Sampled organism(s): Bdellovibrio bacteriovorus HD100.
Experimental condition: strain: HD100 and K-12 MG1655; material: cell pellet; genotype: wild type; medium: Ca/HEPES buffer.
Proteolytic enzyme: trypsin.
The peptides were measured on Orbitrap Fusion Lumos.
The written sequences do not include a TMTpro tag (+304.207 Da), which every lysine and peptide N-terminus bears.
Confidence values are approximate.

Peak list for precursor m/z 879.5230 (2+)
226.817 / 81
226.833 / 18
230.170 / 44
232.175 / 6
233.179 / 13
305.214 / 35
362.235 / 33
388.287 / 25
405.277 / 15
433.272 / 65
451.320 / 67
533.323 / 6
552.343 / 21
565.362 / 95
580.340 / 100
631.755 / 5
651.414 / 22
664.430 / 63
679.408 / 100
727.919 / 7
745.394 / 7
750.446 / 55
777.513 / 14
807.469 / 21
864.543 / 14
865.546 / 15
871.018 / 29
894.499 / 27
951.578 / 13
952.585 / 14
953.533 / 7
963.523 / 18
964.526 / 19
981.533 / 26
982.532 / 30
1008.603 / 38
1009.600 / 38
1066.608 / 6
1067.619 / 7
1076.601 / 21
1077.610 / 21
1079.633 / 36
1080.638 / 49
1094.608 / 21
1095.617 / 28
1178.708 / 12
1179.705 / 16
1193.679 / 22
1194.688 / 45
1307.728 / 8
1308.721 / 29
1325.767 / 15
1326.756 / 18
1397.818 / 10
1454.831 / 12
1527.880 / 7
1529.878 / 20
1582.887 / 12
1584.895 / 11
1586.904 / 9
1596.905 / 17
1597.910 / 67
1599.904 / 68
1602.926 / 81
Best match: GAFVAGSSIVNK [0.99]
Theoretical neutral mass: 1757.0333 Da
Mass error: -1.0 ppm
Explained intensity: 61%
Backbone bonds with an ion: 11 of 11
Source protein: Acyl-UDP-N-acetylglucosamineO-acyltransferase (lpxA, Q6MMX7)
Protein positions: 169-180
Organism: Bdellovibrio bacteriovorus
Neutral mass: 1757.031 Da
Stretches of unproven order: none
Peak identities:
305.214  intact tag
362.235  b1
405.277  a2
433.272  b2
451.320  y1
552.343  a3
565.362  y2
580.340  b3
651.414  a4
664.430  y3
679.408  b4
750.446  b5
777.513  y4
807.469  b6
864.543  y5
865.546  y5 13C
894.499  b7
951.578  y6
952.585  y6 13C
953.533  a8
963.523  b8-H2O
964.526  b8-H2O 13C
981.533  b8
982.532  b8 13C
1008.603  y7
1009.600  y7 13C
1076.601  b9-H2O
1077.610  b9-H2O 13C
1079.633  y8
1094.608  b9
1178.708  y9
1179.705  y9 13C
1193.679  b10
1307.728  b11
1325.767  y10